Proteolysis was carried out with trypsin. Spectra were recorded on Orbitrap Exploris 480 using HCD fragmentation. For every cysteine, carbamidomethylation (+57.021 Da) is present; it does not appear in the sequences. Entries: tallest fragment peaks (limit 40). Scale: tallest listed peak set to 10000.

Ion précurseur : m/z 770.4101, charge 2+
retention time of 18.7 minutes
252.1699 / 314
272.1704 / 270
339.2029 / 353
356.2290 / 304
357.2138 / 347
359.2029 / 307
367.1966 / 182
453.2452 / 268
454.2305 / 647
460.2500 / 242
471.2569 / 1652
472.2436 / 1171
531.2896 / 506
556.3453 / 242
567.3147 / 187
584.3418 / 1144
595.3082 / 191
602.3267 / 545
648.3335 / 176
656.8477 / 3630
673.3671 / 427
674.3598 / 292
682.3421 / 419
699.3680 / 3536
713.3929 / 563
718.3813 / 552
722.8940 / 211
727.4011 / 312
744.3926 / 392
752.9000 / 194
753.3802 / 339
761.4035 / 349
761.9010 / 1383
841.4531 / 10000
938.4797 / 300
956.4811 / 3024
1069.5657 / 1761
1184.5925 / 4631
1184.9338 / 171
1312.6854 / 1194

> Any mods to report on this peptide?
No, none.

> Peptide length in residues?
Residue count: 15.

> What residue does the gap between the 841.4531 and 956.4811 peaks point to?
A difference of 115.0280 is observed; it matches aspartate (D), residue mass 115.0269.

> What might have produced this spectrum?
NLKDLDPAAAATSPR
ID confidence: confident, 99%

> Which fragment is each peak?
y9	841.4531
y12	1184.5925
y13²⁺	656.8477
b6	699.3680
y10	956.4811
y11	1069.5657
b4	471.2569
precursor-NH3²⁺	761.9010
y13	1312.6854
int. KDLD	472.2436
b5	584.3418
b4-NH3	454.2305
y14²⁺	713.3929
y6	602.3267
y5	531.2896
y7	673.3671
b6-NH3	682.3421
b3-NH3	339.2029
precursor-H2O²⁺	761.4035
int. LKD	357.2138
y3	359.2029
b3	356.2290
y2	272.1704
b4-H2O	453.2452
a5	556.3453
y4	460.2500
b5-NH3	567.3147
y13-NH3²⁺	648.3335

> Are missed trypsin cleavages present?
1; cleavage was missed after K3.